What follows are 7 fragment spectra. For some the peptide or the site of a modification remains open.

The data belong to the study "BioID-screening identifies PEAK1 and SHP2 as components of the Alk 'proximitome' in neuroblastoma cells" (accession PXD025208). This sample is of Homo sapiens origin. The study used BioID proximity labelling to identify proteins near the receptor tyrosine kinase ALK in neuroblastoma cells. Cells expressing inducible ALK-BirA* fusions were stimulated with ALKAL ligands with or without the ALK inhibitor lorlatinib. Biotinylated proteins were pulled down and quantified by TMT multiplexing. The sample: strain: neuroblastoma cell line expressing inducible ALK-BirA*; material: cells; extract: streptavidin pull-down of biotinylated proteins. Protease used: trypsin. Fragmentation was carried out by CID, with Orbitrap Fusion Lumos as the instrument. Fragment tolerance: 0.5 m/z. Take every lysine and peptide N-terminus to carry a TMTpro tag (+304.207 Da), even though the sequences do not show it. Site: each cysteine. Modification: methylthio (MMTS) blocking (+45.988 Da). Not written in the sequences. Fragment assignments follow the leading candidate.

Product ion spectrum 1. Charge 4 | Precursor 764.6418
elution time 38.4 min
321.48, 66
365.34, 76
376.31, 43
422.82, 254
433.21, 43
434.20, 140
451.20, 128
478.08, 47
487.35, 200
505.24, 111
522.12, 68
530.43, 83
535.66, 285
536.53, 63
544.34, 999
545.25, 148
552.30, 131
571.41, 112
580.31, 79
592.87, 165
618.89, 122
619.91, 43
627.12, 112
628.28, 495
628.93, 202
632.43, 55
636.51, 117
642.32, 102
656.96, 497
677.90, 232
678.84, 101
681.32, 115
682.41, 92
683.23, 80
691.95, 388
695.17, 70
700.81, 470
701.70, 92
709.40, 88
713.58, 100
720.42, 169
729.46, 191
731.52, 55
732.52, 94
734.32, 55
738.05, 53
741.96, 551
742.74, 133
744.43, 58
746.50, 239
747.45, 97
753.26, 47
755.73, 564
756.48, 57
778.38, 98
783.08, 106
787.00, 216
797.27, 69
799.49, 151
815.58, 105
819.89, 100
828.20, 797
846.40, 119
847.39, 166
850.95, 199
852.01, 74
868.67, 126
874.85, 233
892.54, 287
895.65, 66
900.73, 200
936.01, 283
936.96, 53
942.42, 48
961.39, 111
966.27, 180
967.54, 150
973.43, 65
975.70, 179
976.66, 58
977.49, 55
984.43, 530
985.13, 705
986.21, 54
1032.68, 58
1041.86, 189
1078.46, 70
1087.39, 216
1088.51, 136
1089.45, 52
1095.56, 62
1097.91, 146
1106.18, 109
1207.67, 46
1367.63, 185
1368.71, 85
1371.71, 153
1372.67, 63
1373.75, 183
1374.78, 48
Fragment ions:
- 451.20: y(1)
- 580.31: y(2)
- 709.40: y(3)
- 571.41: y(4)^2
- 628.28: y(5)^2
- 677.90: y(6)^2
- 713.58: y(7)^2
- 741.96: y(8)^2
- 828.20: y(10)^2
- 892.54: y(11)^2
- 936.01: y(12)^2
- 984.43: y(13)^2
- 656.96: y(13)^3
- 1041.86: y(14)^2
- 1106.18: y(15)^2
- 434.20: b(1)
- 505.24: b(2)
- 642.32: b(3)
- 365.34: b(4)^2
- 422.82: b(5)^2
- 973.43: b(6)
- 1087.39: b(7)
- 544.34: b(7)^2
- 592.87: b(8)^2
- 636.51: b(9)^2
- 700.81: b(10)^2
- 787.00: b(12)^2
- 815.58: b(13)^2
- 900.73: b(15)^2
- 433.21: y(1)-18
- 1032.68: y(14)-18^2
- 691.95: b(10)-18^2
- 720.42: b(11)-18^2
- 487.35: b(6)^2 or b(2)-18
- 729.46: b(4) or b(11)^2
- 850.95: b(14)^2 or y(18)^3
- 1088.51: b(7) 13C
Rank 1: EAHSDENPSEGDGAVNKEEK with an M+1 precursor
Estimated confidence: 99%

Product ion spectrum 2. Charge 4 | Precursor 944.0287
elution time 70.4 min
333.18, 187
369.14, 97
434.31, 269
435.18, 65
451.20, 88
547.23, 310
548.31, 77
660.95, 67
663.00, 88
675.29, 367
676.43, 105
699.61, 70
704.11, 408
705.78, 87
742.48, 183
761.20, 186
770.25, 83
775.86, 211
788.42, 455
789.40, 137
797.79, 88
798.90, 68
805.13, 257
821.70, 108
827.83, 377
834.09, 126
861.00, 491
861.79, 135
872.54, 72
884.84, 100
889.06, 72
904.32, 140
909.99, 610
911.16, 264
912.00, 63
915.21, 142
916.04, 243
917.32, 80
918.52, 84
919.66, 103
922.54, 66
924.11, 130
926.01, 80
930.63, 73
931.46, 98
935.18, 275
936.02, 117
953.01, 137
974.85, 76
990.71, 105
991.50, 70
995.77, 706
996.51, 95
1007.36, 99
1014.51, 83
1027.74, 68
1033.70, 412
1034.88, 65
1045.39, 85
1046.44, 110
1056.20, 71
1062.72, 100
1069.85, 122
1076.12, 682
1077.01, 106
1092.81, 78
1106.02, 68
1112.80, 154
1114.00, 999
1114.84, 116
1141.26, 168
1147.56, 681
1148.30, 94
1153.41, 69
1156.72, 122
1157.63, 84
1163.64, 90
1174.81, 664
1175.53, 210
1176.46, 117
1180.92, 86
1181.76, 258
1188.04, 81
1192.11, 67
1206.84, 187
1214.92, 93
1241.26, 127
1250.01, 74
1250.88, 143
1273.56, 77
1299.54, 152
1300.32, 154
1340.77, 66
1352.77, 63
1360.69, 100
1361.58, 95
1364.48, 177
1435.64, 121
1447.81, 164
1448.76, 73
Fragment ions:
- 333.18: y(3)
- 434.31: y(4)
- 547.23: y(5)
- 675.29: y(6)
- 788.42: y(7)
- 917.32: y(8)
- 1045.39: y(9)
- 1174.81: y(10)
- 1273.56: y(11)
- 1360.69: y(12)
- 1447.81: y(13)
- 369.14: b(1)^2
- 699.61: b(4)^2
- 935.18: b(8)^2
- 1056.20: b(10)^2
- 1163.64: b(12)^2
- 1250.88: b(14)^2
- 1300.32: b(15)^2
- 1033.70: b(19)^3
- 1114.00: b(21)^3
- 953.01: y(17)^2 or b(17)^3
- 435.18: y(4) 13C
- 548.31: y(5) 13C
- 676.43: y(6) 13C
- 789.40: y(7) 13C
- 1361.58: y(12) 13C
- 1448.76: y(13) 13C
Rank 1: KKEVN[+0.9840]QDILENTSSVEQELQITTGR
Estimated confidence: 45%
Competing matches: KKEVNQDILENTSSVEQELQITTGR with an M+1 precursor, probability 30%; KKEVNQ[+0.9840]DILENTSSVEQELQITTGR, probability 10%

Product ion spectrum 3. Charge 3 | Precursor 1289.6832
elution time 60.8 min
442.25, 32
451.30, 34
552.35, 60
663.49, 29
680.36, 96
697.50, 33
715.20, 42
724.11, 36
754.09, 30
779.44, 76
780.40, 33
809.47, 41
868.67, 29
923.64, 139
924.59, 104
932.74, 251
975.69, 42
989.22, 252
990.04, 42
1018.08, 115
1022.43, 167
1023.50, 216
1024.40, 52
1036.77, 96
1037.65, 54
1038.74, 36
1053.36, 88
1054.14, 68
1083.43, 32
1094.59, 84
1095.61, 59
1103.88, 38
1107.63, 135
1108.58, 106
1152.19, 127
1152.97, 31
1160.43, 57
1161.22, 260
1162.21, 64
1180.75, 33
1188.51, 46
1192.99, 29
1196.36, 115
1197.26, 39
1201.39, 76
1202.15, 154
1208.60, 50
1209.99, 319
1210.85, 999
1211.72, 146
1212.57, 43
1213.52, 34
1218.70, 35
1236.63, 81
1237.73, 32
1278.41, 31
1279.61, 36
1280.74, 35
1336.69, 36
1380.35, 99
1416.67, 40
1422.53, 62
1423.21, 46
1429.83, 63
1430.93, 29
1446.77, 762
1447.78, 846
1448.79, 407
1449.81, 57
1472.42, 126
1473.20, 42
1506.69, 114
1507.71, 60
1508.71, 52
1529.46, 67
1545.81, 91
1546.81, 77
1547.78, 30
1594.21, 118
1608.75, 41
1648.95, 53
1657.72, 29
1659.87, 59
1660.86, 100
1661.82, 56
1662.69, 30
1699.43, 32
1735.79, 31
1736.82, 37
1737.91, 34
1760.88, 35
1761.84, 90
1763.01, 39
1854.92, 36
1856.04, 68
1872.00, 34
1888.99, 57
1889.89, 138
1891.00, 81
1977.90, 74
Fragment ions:
- 451.30: y(1)
- 552.35: y(2)
- 809.47: y(4)
- 1107.63: y(7)
- 1236.63: y(8)
- 1446.77: y(10)
- 1545.81: y(11)
- 1659.87: y(12)
- 1760.88: y(13)
- 1888.99: y(15)
- 1180.75: y(19)^2
- 442.25: b(1)
- 779.44: b(4)
- 1022.43: b(6)
- 1208.60: b(8)
- 1279.61: b(9)
- 1336.69: b(10)
- 1506.69: b(12)
- 1736.82: b(14)
- 932.74: b(15)^2
- 1977.90: b(16)
- 989.22: b(16)^2
- 1018.08: b(17)^2
- 1053.36: b(18)^2
- 1161.22: b(20)^2
- 1210.85: b(21)^2
- 1380.35: b(24)^2
- 1472.42: b(26)^2
- 1529.46: b(27)^2
- 1657.72: b(29)^2
- 1218.70: y(8)-18
- 1429.83: y(10)-17
- 1872.00: y(15)-17
- 1152.19: b(20)-18^2
- 680.36: y(3) or b(3)
- 1594.21: y(28)^2 or b(28)^2
- 780.40: b(4) 13C
- 1108.58: y(7) 13C
- 1237.73: y(8) 13C
- 1280.74: b(9) 13C
- 1430.93: y(10)-17 13C
- 1447.78: y(10) 13C
- 1507.71: b(12) 13C
- 1546.81: y(11) 13C
- 1737.91: b(14) 13C
Rank 1: HTHVQDGEAGGITQ[+0.9840]QIGATNVPLEAINEQTK with an M+1 precursor
Estimated confidence: 40%
Competing matches: HTHVQDGEAGGITQQ[+0.9840]IGATNVPLEAINEQTK with an M+1 precursor, probability 35%; HTHVQDGEAGGITQQIGATN[+0.9840]VPLEAINEQTK with an M+1 precursor, probability 5%; HTHVQ[+0.9840]DGEAGGITQQIGATNVPLEAINEQTK with an M+1 precursor, probability 5%

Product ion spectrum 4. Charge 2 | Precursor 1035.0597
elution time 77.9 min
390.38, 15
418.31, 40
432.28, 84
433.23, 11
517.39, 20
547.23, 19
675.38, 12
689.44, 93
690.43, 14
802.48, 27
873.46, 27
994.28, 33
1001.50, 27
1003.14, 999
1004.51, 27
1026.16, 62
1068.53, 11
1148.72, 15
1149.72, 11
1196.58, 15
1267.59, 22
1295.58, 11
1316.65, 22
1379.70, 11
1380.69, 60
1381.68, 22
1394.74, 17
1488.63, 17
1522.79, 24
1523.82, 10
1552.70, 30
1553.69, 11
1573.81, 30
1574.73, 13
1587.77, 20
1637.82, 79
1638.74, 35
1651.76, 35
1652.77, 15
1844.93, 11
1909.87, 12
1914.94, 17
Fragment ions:
- 432.28: y(4)
- 547.23: y(5)
- 675.38: y(6)
- 1267.59: y(11)
- 1380.69: y(12)
- 1552.70: y(14)
- 1651.76: y(15)
- 418.31: b(1)
- 517.39: b(2)
- 689.44: b(4)
- 802.48: b(5)
- 873.46: b(6)
- 1001.50: b(7)
- 1148.72: b(8)
- 1394.74: b(10)
- 1522.79: b(11)
- 1637.82: b(12)
- 1026.16: p-18^2
- 433.23: y(4) 13C
- 690.43: b(4) 13C
- 1149.72: b(8) 13C
- 1381.68: y(12) 13C
- 1523.82: b(11) 13C
- 1553.69: y(14) 13C
- 1638.74: b(12) 13C
- 1652.77: y(15) 13C
Rank 1: IVGDLAQFM[+15.9949]VQN[+0.9840]GLSR
Estimated confidence: 98%

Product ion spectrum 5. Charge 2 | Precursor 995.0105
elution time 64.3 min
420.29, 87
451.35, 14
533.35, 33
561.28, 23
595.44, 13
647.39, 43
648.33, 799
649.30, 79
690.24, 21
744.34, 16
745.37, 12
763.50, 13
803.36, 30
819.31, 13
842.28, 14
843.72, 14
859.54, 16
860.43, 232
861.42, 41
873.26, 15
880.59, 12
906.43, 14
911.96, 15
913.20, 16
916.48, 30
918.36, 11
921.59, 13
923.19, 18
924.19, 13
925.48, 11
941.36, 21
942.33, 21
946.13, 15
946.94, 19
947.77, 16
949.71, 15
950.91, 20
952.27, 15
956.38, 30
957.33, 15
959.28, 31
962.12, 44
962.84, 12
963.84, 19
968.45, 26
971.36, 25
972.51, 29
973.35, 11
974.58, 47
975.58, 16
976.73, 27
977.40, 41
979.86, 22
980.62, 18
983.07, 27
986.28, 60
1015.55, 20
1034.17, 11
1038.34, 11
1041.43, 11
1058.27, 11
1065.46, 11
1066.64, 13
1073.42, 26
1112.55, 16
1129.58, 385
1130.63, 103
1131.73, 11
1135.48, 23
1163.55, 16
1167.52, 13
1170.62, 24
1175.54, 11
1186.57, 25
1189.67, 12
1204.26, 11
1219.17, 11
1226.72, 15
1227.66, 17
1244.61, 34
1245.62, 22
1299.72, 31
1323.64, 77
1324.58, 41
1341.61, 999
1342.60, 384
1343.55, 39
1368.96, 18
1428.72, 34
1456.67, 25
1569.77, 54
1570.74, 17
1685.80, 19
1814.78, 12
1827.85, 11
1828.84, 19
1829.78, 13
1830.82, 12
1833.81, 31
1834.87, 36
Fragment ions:
- 561.28: y(4)
- 690.24: y(5)
- 803.36: y(6)
- 916.48: y(7)
- 1129.58: y(9)
- 1244.61: y(10)
- 1341.61: y(11)
- 1456.67: y(12)
- 1569.77: y(13)
- 420.29: b(1)
- 533.35: b(2)
- 648.33: b(3)
- 860.43: b(5)
- 974.58: b(6)
- 1073.42: b(7)
- 1186.57: b(8)
- 1299.72: b(9)
- 1428.72: b(10)
- 1323.64: y(11)-18
- 956.38: b(6)-18
- 649.30: b(3) 13C
- 861.42: b(5) 13C
- 957.33: b(6)-18 13C
- 975.58: b(6) 13C
- 1130.63: y(9) 13C
- 1245.62: y(10) 13C
- 1342.60: y(11) 13C
- 1570.74: y(13) 13C
Rank 1: DLDPN[+0.9840]NVIIEQEER
Estimated confidence: 95%

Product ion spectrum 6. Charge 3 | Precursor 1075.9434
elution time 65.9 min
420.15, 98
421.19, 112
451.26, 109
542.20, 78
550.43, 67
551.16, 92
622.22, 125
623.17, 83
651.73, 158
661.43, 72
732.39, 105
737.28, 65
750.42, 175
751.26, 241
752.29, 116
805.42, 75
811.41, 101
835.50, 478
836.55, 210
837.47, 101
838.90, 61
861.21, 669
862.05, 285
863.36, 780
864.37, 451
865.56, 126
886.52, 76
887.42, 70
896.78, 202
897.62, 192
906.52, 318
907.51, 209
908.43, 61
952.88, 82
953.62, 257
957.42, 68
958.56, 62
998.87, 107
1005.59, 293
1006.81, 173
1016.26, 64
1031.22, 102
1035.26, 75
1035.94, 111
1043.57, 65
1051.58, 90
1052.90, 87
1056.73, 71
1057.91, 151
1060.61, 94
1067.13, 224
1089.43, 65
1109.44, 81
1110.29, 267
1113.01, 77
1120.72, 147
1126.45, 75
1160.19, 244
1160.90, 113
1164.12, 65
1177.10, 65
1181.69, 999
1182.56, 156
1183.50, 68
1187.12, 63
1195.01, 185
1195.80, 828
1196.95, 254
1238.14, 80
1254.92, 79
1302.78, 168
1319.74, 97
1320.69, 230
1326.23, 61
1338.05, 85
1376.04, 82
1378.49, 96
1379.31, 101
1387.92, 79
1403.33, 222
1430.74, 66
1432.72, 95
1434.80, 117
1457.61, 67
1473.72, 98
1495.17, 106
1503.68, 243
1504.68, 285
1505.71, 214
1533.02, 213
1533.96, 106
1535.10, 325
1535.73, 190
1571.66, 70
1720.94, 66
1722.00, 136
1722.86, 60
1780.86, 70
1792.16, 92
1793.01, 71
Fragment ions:
- 451.26: y(1)
- 550.43: y(2)
- 835.50: y(5)
- 906.52: y(6)
- 1005.59: y(7)
- 1120.72: y(8)
- 1720.94: y(11)
- 861.21: y(11)^2
- 1792.16: y(12)
- 896.78: y(12)^2
- 1238.14: y(18)^2
- 420.15: b(1)
- 551.16: b(2)
- 622.22: b(3)
- 750.42: b(4)
- 863.36: b(5)
- 1089.43: b(7)
- 1319.74: b(9)
- 1432.72: b(10)
- 1503.68: b(11)
- 1110.29: b(15)^2
- 1195.01: b(17)^2
- 732.39: b(4)-18
- 1043.57: b(14)-18^2
- 864.37: b(5) 13C
- 907.51: y(6) 13C
- 1793.01: y(12) 13C
Rank 1: DMAQLPETEIAPAKDVAPSTVK with an M+2 precursor
Estimated confidence: 99%

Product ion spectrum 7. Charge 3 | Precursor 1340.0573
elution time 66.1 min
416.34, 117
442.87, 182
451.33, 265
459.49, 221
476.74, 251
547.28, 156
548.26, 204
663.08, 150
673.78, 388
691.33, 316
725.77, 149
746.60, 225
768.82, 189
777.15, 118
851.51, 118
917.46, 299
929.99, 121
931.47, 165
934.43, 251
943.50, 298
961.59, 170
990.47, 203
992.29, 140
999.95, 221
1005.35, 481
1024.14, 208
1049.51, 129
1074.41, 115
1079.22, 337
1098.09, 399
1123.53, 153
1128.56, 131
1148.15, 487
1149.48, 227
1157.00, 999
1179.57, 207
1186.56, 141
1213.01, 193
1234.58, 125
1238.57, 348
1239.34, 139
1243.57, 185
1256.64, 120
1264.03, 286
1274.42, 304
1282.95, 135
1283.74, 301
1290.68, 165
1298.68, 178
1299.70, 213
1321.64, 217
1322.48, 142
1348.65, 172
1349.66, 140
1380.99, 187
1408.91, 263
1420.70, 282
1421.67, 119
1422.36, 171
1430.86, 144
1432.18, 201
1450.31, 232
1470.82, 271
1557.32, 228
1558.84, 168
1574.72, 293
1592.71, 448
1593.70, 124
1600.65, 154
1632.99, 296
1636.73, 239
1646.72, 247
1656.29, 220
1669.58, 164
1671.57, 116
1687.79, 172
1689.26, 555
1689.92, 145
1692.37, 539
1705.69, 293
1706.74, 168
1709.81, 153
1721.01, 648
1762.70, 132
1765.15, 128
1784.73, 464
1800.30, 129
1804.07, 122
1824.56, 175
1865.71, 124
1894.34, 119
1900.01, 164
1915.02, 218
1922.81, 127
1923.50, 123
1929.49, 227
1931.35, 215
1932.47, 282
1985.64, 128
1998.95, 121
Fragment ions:
- 451.33: y(1)
- 1256.64: y(8)
- 1157.00: y(15)^2
- 1264.03: y(17)^2
- 1299.70: y(18)^2
- 1450.31: y(21)^2
- 1636.73: y(25)^2
- 1721.01: y(27)^2
- 934.43: b(7)
- 1321.64: b(11)
- 1420.70: b(12)
- 1592.71: b(14)
- 1705.69: b(15)
- 1632.99: b(26)^2
- 1784.73: b(29)^2
- 1238.57: y(8)-18
- 1574.72: b(14)-18
- 943.50: b(17)-18^2
- 1005.35: y(22)^3 or b(8)
- 1322.48: b(11) 13C
- 1421.67: b(12) 13C
- 1593.70: b(14) 13C
- 1706.74: b(15) 13C
Rank 1: ATTPASTANSDVATIPTDTPLKEEN[+0.9840]EGFVK
Estimated confidence: 40%
Competing matches: ATTPASTANSDVATIPTDTPLKEENEGFVK with an M+1 precursor, probability 20%